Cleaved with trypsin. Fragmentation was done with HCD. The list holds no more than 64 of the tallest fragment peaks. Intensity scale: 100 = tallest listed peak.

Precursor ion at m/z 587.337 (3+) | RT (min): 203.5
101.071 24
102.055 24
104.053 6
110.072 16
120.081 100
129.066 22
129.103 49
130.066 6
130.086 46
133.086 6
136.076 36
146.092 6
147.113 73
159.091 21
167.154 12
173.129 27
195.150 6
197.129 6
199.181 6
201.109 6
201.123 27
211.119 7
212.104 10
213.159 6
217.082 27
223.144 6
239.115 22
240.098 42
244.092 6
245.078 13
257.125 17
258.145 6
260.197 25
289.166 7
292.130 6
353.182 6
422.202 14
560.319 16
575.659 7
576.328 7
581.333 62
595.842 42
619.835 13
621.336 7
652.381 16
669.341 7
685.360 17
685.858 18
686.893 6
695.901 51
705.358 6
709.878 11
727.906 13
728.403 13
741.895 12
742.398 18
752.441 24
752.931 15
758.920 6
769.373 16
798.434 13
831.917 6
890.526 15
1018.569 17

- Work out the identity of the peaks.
  147.11 [y1+], 260.20 [y2+], 890.53 [y7+], 560.32 [y9++], 595.84 [y10++], 652.38 [y11++], 695.90 [y12++], 752.44 [y13++], 257.13 [b2+], 129.10 [y1-H2O+], 130.09 [y1-NH3+], 686.89 [y12-H2O++], 239.12 [b2-H2O+], 240.10 [b2-NH3+], 353.18 [b3-NH3+], 619.84 [b11-H2O++], 685.36 [b12-H2O++], 685.86 [b12-NH3++], 741.90 [b13-H2O++], 798.43 [b14-H2O++], 101.07 [a1+], 581.33 [precursor-H2O+++], 173.13 [int(IS-CO)], 201.12 [int(IS)], 104.05 [imm. M], 742.40 [b13-H2O++ M+1]

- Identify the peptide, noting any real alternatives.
  QQISLATQMVRMILK (prob. 99%)

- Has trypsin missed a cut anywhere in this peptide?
  The peptide has 1, after R11.

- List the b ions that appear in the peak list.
  b2.

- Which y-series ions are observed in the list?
  y1, y2, y7, y9, y10, y11, y12 and y13.